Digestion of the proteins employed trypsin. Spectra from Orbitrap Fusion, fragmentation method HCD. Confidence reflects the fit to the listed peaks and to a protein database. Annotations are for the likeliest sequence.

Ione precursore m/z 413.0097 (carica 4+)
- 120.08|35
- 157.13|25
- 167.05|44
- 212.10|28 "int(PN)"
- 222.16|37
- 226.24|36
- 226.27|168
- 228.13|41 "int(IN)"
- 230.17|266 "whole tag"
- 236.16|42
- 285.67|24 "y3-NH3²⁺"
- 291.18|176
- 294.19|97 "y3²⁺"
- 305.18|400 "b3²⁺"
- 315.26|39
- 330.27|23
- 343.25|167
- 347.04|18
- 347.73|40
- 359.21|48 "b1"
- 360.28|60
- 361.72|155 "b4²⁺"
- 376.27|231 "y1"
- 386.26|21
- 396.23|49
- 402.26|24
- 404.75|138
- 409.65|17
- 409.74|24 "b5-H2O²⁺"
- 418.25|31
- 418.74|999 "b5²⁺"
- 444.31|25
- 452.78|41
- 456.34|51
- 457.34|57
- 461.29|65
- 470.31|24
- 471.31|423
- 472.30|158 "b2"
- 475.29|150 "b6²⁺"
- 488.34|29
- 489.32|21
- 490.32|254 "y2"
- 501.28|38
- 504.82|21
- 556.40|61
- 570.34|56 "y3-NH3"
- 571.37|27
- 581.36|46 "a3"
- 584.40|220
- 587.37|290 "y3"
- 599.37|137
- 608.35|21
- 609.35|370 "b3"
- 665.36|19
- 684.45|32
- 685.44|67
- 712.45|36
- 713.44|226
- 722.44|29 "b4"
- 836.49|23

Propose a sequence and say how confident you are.
[+229.1629]-ELHINLIPNK[+229.1629]
Chance of being right: 99%

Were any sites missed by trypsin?
No missed sites.